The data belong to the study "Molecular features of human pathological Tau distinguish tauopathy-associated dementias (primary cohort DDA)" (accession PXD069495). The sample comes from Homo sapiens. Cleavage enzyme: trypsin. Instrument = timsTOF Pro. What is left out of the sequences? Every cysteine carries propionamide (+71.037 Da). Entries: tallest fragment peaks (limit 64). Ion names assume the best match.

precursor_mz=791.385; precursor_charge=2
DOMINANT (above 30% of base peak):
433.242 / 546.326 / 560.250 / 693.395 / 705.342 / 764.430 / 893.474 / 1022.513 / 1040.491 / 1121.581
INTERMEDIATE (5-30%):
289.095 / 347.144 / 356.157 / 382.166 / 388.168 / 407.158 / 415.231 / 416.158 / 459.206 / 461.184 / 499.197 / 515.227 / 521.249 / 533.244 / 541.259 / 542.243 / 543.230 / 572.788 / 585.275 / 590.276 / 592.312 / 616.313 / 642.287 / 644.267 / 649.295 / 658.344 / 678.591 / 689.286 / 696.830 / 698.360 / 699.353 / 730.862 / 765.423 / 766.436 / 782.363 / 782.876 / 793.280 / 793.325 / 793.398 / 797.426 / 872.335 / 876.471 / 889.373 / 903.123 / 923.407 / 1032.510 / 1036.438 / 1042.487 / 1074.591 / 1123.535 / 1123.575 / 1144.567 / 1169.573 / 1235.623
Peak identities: 433.242 = y4; 546.326 = y5; 693.395 = y6; 764.430 = y7; 893.474 = y8; 1022.513 = y9; 1121.581 = y10; 1235.623 = y11; 705.342 = y12++; 347.144 = b3; 461.184 = b4; 560.250 = b5; 689.286 = b6; 889.373 = b8; 1036.438 = b9; 415.231 = y4-H2O; 696.830 = y12-NH3++; 542.243 = b5-H2O; 543.230 = b5-NH3; 872.335 = b8-NH3; 782.876 = precursor-NH3++; 289.095 = CN internal; 388.168 = CNV internal; 459.206 = ACNV internal
Match: TACNVEEAFINTAK (99%)
Modifications: only the fixed ones
Elemental formula: C67H108N18O24S
Calculated mass: 1580.7505 Da
Cleavages seen: 9 of 13
Residues whose order the peaks leave open: T1-A2, N11-K14